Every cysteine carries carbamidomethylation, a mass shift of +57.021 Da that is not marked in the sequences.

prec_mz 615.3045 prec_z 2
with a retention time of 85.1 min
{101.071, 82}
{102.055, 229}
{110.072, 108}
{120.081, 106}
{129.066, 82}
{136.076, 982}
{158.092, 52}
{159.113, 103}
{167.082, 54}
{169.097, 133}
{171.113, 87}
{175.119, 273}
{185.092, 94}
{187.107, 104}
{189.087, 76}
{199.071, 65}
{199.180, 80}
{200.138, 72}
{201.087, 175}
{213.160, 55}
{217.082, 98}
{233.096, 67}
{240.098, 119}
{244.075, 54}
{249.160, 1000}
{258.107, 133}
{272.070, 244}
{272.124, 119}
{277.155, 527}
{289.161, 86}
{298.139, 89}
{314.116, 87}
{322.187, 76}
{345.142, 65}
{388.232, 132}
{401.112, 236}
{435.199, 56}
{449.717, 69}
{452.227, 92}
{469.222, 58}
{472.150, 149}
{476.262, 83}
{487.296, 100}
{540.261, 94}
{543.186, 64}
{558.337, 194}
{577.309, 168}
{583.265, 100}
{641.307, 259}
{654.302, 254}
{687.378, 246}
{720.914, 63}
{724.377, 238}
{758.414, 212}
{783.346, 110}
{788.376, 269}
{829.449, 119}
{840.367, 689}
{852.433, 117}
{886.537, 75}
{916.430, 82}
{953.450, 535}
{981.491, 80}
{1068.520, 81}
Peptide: YLIGEAMYGGR (confidence 0.99)
Modified residues: none | Chemical formula: C55H84N14O16S | Precursor mass error: +2.8 ppm | Matched intensity: 51% | Bonds covered: 8 of 10 | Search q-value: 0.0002 | Order taken from the database: Y1-L2
Fragment annotation: 102.06 -> immonium E; 136.08 -> immonium Y; 158.09 -> y1-17; 171.11 -> int(IG); 175.12 -> y1; 201.09 -> int(EA); 240.10 -> int(GEA-18); 249.16 -> a2; 258.11 -> int(GEA); 277.16 -> b2; 289.16 -> y3; 435.20 -> y4-17; 452.23 -> y4; 583.27 -> y5; 654.30 -> y6; 783.35 -> y7; 840.37 -> y8; 953.45 -> y9

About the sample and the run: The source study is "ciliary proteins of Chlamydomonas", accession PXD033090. Sample species: Chlamydomonas reinhardtii. Experimental condition: strain: 21gr (CC-1690, mt+); genotype: wild type; material: cilia. Protease used: trypsin. The instrument in this experiment was Q Exactive HF; ions were fragmented by HCD.